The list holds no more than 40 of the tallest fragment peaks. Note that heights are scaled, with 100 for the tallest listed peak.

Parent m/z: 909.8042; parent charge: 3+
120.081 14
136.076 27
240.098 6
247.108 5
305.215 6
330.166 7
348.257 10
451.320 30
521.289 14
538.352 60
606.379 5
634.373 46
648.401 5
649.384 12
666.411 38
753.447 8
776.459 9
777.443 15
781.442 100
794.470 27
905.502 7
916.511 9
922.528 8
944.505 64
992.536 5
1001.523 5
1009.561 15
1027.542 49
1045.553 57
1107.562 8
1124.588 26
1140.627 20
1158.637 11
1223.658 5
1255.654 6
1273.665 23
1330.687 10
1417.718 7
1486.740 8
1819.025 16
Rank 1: [+304.2071]-SELFYTLN[+0.9840]GSSVDSQQQSK[+304.2071], secure, 99%
Modifications: a TMTpro tag on the N-terminus, deamidation on N8 and a TMTpro tag on K19; Chemical formula: C106[13C]14H189N25[15N]4O42; Explained intensity: 95%; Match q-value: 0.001; Species: Rattus norvegicus; Neutral mass: 2726.391 Da
Peak assignments: y1 = 451.320, y2 = 538.352, y3 = 666.411, y4 = 794.470, y5 = 922.528, y6 = 1009.561, y7 = 1124.588, y8 = 1223.658, b2 = 521.289, b3 = 634.373, b4 = 781.442, b5 = 944.505, b6 = 1045.553, b7 = 1158.637, b8 = 1273.665, b9 = 1330.687, b10 = 1417.718, y3-H2O = 648.401, y3-NH3 = 649.384, y4-H2O = 776.459, y4-NH3 = 777.443, y5-NH3 = 905.502, y6-NH3 = 992.536, y7-NH3 = 1107.562, b6-H2O = 1027.542, b7-H2O = 1140.627, b8-H2O = 1255.654, b11-H2O = 1486.740, a3 = 606.379, a4 = 753.447, a5 = 916.511, internal TLN[+0.9840] = 330.166, imm(F) = 120.081, imm(Y) = 136.076, tag ion = 305.215

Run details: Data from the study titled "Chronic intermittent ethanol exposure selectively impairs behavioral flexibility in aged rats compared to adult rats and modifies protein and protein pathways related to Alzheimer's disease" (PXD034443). The biological source of the sample is Rattus norvegicus. The proteins had been digested by trypsin. Spectra from Q Exactive HF.